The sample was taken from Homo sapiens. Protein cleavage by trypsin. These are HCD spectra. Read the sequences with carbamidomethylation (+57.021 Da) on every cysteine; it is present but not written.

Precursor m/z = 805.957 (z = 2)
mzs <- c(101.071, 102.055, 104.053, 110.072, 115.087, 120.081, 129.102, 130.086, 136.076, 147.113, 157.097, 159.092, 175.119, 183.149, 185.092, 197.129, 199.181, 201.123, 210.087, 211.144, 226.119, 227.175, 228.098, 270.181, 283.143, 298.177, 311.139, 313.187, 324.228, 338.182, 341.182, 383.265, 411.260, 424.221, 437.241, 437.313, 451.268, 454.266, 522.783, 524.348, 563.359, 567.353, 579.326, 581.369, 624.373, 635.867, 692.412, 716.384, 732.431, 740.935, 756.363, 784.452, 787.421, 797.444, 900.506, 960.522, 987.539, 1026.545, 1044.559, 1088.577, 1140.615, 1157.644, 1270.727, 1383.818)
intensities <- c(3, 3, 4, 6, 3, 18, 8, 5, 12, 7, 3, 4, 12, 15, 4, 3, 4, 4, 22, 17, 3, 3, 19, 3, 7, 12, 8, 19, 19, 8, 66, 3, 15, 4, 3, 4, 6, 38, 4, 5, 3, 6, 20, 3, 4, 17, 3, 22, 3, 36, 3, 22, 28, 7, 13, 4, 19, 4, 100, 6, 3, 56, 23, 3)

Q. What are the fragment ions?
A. 175.12 y1; 338.18 y2; 451.27 y3; 579.33 y4; 716.38 y5; 787.42 y6; 900.51 y7; 987.54 y8; 1044.56 y9; 522.78 y9 2+; 1157.64 y10; 1270.73 y11; 635.87 y11 2+; 1383.82 y12; 692.41 y12 2+; 740.94 y13 2+; 228.10 b2; 341.18 b3; 454.27 b4; 567.35 b5; 624.37 b6; 1026.55 y9-H2O; 1140.62 y10-NH3; 210.09 b2-H2O; 313.19 a3; 797.44 parent-NH3 2+; 183.15 internal PI-CO; 199.18 internal IL-CO; 201.12 internal SL; 211.14 internal PI; 227.18 internal IL; 324.23 internal PIL; 437.31 internal PILL; 581.37 internal PILLGS; 101.07 immonium Q; 110.07 immonium H; 136.08 immonium Y

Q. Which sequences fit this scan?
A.
* [Carbamyl]-SPILLGSLAHQIYR, 0.99

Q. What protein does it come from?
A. 3-hydroxyisobutyrate dehydrogenase, mitochondrial (HIBADH, P31937), residues 298 to 311.

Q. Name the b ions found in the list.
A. b2, b3, b4, b5 and b6.

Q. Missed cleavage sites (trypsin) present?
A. No missed cleavages.